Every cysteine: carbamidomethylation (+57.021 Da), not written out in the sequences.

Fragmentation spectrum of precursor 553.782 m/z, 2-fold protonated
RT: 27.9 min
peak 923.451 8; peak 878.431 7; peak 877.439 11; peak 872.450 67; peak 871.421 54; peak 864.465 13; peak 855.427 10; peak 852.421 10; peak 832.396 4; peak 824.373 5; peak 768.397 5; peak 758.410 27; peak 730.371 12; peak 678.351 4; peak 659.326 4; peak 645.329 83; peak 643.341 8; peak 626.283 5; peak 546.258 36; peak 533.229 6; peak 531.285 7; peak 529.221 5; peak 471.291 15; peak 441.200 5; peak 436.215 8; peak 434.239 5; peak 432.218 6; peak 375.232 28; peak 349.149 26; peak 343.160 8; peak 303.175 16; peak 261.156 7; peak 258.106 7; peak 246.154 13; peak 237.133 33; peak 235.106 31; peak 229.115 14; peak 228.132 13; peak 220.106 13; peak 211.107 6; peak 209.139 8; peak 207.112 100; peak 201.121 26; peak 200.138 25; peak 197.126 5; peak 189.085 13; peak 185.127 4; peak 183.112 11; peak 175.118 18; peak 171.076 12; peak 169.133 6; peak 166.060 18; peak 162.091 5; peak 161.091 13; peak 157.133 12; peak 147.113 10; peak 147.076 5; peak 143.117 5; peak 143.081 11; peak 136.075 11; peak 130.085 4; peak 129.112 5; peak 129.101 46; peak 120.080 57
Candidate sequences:
1. SFNIVNEQR (near certain, 99%)
Modifications: none
Molecular formula: C47H75N15O16
Bond coverage: 7 of 8
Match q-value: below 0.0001
From protein: Mediator of RNA polymerase II transcription subunit 21 (CELE_Y49F6C.8, Q9TYJ3)
Residues: 98-106
Organism: Caenorhabditis elegans
Observed mass: 1105.549 Da
Order taken from the database: S1-F2
Explained peaks: 175.118 -> y1 | 303.175 -> y2 | 432.218 -> y3 | 546.258 -> y4 | 645.329 -> y5 | 758.410 -> y6 | 872.450 -> y7 | 235.106 -> b2 | 349.149 -> b3 | 855.427 -> y7-NH3 | 207.112 -> a2 | 200.138 -> internal NI-CO | 228.132 -> internal NI | 258.106 -> internal EQ | 343.160 -> internal VNE | 120.080 -> immonium F | 129.112 -> immonium R

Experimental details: The sample comes from Caenorhabditis elegans. Proteins were digested with trypsin. Measured on Orbitrap Exploris 480 (HCD).